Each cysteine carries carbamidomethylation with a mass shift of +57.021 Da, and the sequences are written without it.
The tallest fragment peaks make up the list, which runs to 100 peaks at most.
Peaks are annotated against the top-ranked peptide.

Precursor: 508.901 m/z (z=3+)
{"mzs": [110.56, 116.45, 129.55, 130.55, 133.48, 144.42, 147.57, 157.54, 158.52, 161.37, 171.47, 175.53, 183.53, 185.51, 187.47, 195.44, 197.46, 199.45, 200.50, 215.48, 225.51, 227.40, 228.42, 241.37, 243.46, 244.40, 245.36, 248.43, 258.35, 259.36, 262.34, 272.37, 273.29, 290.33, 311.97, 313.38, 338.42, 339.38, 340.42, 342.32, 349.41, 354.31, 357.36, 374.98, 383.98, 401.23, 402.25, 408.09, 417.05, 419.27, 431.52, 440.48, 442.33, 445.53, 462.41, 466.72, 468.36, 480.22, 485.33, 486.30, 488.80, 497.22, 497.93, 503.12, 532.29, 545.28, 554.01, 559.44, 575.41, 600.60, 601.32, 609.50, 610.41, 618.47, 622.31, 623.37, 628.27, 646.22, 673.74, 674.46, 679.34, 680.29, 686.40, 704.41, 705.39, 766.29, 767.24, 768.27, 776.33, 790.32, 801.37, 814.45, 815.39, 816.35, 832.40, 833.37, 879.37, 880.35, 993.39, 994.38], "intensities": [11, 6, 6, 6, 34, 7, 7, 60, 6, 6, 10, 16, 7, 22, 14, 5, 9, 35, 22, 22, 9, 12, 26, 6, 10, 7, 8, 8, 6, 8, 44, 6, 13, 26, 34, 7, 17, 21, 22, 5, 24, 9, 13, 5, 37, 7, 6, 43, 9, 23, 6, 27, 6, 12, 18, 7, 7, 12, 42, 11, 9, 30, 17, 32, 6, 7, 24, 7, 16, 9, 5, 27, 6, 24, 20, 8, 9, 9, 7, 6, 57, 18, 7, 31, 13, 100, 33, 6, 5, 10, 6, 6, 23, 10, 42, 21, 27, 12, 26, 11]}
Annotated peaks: 485.33: y3 +FYR | 622.31: y4 +H | 311.97: y4++ | 679.34: y5 +G | 340.42: y5++ | 766.29: y6 +S | 383.98: y6++ | 879.37: y7 +L | 440.48: y7++ | 993.39: y8 +N | 497.22: y8++ | 554.01: y9++ +L | 618.47: y10++ +E | 419.27: b3 +CEE | 532.29: b4 +L | 646.22: b5 +N | 628.27: b5-H2O | 503.12: parent-H2O+++ | 486.30: y3 isotope | 623.37: y4 isotope | 680.29: y5 isotope | 767.24: y6 isotope | 880.35: y7 isotope | 994.38: y8 isotope
Ranking:
1. CEELNLSGHFYR (0.99)
Molecular formula: C66H97N19O21S
Protein: Large ribosomal subunit protein uL13 (RpL13A, Q9VNE9)
Neutral mass: 1523.681 Da
Order taken from the database: C1-E2, F10-R12

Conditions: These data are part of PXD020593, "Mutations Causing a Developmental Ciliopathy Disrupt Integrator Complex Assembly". Species listed for the study: Drosophila melanogaster and Homo sapiens. Proteolysis was carried out with trypsin. The instrument in this experiment was Orbitrap Fusion. Expect fragment mass errors of up to 0.5 m/z.